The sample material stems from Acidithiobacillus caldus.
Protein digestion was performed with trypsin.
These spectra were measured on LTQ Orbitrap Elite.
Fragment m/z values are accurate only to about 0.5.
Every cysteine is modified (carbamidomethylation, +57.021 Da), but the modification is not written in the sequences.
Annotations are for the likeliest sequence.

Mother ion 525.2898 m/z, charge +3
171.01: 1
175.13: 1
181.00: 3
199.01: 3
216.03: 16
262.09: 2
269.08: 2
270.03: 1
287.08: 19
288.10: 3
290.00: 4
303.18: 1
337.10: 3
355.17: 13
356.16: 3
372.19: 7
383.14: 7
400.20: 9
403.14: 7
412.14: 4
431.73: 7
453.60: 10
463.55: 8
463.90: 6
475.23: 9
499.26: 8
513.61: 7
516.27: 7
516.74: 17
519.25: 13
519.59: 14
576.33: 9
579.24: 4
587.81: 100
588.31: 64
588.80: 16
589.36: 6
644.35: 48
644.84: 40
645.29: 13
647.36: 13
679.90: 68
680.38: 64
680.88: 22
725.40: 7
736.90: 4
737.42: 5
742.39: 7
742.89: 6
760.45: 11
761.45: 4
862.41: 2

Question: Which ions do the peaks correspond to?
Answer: y1 (175.13), b2-NH3 (199.01), b2 (216.03), b3 (287.08), y2 (303.18), a4 (372.19), b4-NH3 (383.14), b4 (400.20), y7++ (431.73), y12+++ (453.60), y4 (475.23), prec-H2O+++ (519.59), y10++ (587.81), y5 (588.31), y11++ (644.35), y12++ (679.90), y6 (725.40), y13++ (736.90), y7 (862.41)

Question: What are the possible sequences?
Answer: TNAILAQHHLTAQR
Reliability: 99%
Could also be: none in contention

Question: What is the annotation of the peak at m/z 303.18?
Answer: Identity of m/z 303.18: y2 - the last 2 residues (QR), charge 1+.